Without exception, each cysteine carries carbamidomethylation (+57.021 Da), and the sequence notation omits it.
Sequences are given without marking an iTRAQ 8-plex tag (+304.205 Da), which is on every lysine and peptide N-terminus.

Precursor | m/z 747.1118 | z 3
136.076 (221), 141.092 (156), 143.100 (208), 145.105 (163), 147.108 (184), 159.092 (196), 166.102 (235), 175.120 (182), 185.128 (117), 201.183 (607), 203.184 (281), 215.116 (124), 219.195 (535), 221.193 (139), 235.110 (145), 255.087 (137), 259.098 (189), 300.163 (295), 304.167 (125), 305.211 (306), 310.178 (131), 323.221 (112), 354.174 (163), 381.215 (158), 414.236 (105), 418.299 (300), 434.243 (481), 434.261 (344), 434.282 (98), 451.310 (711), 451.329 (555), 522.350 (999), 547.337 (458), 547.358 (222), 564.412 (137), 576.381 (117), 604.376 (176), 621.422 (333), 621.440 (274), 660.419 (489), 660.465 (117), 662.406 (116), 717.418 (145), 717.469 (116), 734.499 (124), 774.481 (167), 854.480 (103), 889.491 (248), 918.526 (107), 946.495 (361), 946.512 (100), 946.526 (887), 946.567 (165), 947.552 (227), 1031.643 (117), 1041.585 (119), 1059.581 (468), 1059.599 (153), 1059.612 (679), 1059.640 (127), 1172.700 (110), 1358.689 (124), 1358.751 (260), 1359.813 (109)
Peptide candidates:
  ELLGGN[Deamidated]GILADFLVAK [98%]
Modified residues: deamidation on N6
Precursor error: +2.3 ppm
Bonds covered: 13 of 15
Precursor neutral mass: 2238.314 Da
Annotated peaks:
451.310,y1 +K
522.350,y2 +A
621.422,y3 +V
734.499,y4 +L
434.261,b1 +E
547.337,b2 +L
660.419,b3 +L
774.481,b5 +GG
889.491,b6 +N[Deamidated]
946.512,b7 +G
1059.599,b8 +I
1172.700,b9 +L
1358.751,b11 +AD
717.469,y4-NH3
1041.585,b8-H2O
305.211,whole tag

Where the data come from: The biological source of the sample is Arachis hypogaea. Sample details: run type: fraction series; material: shell; extract: high-pH reversed-phase peptide fraction; itraq channels: mixed treatment conditions. Enzyme used for proteolysis: trypsin. Recorded on TripleTOF 5600.